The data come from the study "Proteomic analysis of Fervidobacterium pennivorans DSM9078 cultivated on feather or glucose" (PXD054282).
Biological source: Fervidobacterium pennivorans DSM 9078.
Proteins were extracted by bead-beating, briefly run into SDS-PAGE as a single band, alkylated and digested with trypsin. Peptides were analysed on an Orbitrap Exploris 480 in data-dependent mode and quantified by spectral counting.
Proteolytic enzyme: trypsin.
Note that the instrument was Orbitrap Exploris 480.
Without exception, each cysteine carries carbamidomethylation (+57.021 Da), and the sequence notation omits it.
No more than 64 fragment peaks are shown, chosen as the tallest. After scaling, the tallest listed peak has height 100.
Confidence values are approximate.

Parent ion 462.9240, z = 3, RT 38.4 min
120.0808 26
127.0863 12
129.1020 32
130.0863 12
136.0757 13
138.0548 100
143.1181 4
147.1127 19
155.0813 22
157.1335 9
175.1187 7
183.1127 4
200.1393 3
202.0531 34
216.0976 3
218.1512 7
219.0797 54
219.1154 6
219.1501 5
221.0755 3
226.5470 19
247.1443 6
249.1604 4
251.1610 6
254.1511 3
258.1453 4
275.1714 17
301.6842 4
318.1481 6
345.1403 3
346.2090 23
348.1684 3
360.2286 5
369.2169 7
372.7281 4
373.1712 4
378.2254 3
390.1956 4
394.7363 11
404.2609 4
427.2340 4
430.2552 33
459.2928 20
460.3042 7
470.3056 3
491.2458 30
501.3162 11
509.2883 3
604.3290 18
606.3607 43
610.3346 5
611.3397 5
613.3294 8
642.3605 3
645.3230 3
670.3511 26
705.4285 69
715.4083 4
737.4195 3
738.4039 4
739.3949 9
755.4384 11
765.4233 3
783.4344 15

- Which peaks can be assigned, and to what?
  147.1127 y1 +K
390.1956 y3 +NE
491.2458 y4 +T
604.3290 y5 +I
613.3294 b5
670.3511 b6 +G
783.4344 b7 +L
129.1020 y1-H2O
130.0863 y1-NH3
258.1453 y2-H2O
373.1712 y3-NH3
127.0863 b2-NH3++
765.4233 b7-H2O
642.3605 a6
755.4384 a7

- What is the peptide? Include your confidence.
  LREVDGLITNEK (confidence 99%)
Probable second peptide in the scan: AM[+15.9949]VFLAGAK [z=2] - y2 218.1512, b2 219.0797, y3 275.1714, b3 318.1481, y4 346.2090, y5 459.2928, y6 606.3607, y7 705.4285